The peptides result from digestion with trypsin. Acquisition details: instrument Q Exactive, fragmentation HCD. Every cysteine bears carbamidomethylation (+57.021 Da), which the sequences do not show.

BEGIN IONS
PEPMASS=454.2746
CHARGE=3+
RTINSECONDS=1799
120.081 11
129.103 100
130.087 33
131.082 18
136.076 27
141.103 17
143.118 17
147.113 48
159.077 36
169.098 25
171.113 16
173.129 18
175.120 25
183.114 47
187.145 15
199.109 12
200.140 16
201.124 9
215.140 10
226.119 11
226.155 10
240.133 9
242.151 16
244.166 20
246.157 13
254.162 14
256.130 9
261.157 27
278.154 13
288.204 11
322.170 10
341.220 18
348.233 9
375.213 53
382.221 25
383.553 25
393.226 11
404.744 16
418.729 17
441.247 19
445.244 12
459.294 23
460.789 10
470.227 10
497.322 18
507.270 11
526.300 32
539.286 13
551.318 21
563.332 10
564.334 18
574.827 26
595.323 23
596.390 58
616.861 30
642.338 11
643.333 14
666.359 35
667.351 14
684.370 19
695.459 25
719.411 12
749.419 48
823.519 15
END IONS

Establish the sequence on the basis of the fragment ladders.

Given a precursor m/z of 454.2746 and a charge of 3+, the neutral mass equals 1359.802 Da.

Reading the y ions from the C-terminus, with water plus a proton (19.018) as the start:
y1 147.113: +128.095 = K
y2 244.166: +97.053 = P
y3 341.220: +97.054 = P
y4 497.322: +156.102 = R
y5 596.390: +99.068 = V
y6 695.459: +99.069 = V
y? 823.519: +128.060 = possibly Q, or A + G (order not shown)
From the final y ion to the full peptide (MH+): 537.29 = a gap, left open

b series, read from the N-terminus, beginning at a proton (1.007):
b2 226.155: +225.148 = possibly K + P (order not shown)
b? 441.247: +215.092 = possibly N + T, or Q + S (order not shown)
b? 595.323: +154.076 = possibly G + P (order not shown)
b? 666.359: +71.036 = A

The complement of y 823.519 lies 97.05 from b 441.247: P
The complement of y 823.519 lies 57.03 from b 595.323: G

Sequence with mass gaps: (225.148 Da)(215.092 Da)PGAVVRPPK.

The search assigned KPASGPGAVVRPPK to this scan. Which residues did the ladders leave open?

225.148 Da is KP, whose residues add up to 225.148.
215.092 Da is ASG, whose residues add up to 215.091.
The peptide's calculated mass is 1359.799 Da.

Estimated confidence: 99%
Peak assignments: 147.113 -> y1 +K, 244.166 -> y2 +P, 341.220 -> y3 +P, 171.113 -> y3(2+), 497.322 -> y4 +R, 596.390 -> y5 +V, 695.459 -> y6 +V, 348.233 -> y6(2+), 823.519 -> y8 +GA, 460.789 -> y9(2+) +P, 616.861 -> y13(2+), 226.155 -> b2 +KP, 441.247 -> b5 +ASG, 595.323 -> b7 +PG, 666.359 -> b8 +A, 129.103 -> y1-H2O, 130.087 -> y1-NH3, 226.119 -> internal-PGA, 256.130 -> internal-PAS